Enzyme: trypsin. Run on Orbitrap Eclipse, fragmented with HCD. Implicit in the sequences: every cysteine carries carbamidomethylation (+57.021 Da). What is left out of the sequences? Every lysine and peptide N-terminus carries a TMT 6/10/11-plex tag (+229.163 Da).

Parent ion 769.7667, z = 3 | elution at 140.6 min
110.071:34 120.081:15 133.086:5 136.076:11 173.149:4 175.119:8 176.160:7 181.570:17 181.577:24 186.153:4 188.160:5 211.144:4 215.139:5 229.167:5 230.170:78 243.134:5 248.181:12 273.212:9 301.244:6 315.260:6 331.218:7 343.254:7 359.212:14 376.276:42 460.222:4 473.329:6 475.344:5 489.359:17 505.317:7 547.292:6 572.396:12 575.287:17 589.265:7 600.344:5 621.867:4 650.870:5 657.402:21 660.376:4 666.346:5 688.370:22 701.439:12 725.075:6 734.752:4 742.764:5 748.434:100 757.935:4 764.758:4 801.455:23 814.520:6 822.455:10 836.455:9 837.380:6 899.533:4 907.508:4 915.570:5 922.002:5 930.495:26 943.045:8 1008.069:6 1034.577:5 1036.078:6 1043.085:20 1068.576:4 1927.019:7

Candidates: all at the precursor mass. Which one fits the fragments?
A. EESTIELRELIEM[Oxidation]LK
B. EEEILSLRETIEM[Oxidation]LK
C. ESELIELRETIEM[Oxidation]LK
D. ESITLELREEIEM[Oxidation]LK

Choose C, ESELIELRETIEM[Oxidation]LK. The matched b and y ions number 5 for A, 6 for B, 9 for C and 6 for D.

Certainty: 0.99
Identified fragments: 230.17 -> cleaved tag; 331.22 -> a1; 359.21 -> b1; 376.28 -> y1; 489.36 -> y2; 547.29 -> a3; 572.40 -> y3-CH4SO; 575.29 -> b3; 600.34 -> b8 2+; 660.38 -> a4; 688.37 -> b4; 701.44 -> y4-CH4SO; 748.43 -> precursor-CH4SO 3+; 801.46 -> b5; 814.52 -> y5-CH4SO; 836.46 -> b12 2+; 915.57 -> y6-CH4SO; 930.50 -> b6